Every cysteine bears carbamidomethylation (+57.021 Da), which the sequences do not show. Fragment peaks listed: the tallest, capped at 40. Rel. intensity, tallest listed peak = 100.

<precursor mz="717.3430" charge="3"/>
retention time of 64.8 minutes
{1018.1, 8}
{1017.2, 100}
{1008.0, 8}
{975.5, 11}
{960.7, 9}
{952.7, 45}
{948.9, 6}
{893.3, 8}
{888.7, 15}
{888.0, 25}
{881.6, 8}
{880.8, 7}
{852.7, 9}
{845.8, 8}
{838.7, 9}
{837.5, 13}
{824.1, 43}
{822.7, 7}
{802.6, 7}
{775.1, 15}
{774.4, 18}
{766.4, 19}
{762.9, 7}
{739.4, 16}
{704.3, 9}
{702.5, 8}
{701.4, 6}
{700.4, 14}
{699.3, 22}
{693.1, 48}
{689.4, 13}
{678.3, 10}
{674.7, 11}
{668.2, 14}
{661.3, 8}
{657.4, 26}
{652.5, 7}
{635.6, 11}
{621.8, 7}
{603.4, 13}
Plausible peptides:
#1 GEDEQEALEKLAAYVQEEV 90%
Calculated monoisotopic mass: 2149.0063 Da; Bonds covered: 8 of 18; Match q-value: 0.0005; Protein: HPr-like protein Crh (crh, O06976); Protein positions: 67-85; Organism: Bacillus subtilis; Termini: one end was not made by the enzyme; Residues whose order the peaks leave open: G1-L11
Assigned peaks:
ion	m/z
y5	603.4
b11^2	621.8
b12^2	657.4
b13^2	693.1
y6	766.4
b14^2	774.4
b15^2	824.1
y7	837.5
b16^2	888.0
b17^2	952.7
b18^2	1017.2

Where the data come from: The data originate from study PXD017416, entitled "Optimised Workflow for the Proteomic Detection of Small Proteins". Organism(s): Bacillus subtilis subsp. subtilis str. 168. It compares small protein enrichment on small-pore solid phase material, alternative proteases to trypsin (Lys-C, Arg-C, chymotrypsin) and a proteogenomic search database, and applies the protocol to cells grown under 14 conditions. Conditions of this sample: strain: 168 trp+; material: cells (intracellular proteins); extract: Arg-C digest; method: LTQ Orbitrap Elite, CID. Digested with trypsin. Fragmentation was carried out by CID. Low-resolution MS/MS; allow 0.5 m/z on fragment masses.